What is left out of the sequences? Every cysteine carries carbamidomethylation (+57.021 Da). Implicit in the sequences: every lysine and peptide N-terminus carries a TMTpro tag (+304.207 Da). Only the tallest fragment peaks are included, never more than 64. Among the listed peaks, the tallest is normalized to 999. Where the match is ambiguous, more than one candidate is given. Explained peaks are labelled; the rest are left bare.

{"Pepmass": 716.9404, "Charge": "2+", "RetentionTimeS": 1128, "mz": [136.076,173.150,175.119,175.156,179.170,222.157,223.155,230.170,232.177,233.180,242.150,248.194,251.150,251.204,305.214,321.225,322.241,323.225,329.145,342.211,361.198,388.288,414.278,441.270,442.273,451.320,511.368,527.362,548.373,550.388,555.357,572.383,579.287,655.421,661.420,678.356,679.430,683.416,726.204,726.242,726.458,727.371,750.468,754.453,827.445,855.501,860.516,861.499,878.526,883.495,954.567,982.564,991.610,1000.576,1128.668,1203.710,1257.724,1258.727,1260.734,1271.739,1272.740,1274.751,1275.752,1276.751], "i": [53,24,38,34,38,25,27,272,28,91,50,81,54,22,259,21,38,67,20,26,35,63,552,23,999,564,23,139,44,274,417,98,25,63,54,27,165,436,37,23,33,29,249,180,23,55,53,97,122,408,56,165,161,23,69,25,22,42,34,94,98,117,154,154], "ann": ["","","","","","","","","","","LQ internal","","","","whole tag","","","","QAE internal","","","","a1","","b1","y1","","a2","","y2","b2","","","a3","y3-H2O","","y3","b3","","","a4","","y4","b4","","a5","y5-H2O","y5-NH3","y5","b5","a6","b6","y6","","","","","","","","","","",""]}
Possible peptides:
1. HLQAEVK (0.99)
Monoisotopic mass: 1431.8695 Da | Cleavages seen: 6 of 6 | Neutral mass: 1431.866 Da | Stretches of unproven order: none

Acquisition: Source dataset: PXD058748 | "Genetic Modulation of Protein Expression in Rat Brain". The sample was taken from Rattus norvegicus. Sample conditions: material: whole brain. Protease: trypsin. The spectra come from Orbitrap Fusion, and fragmentation was by HCD.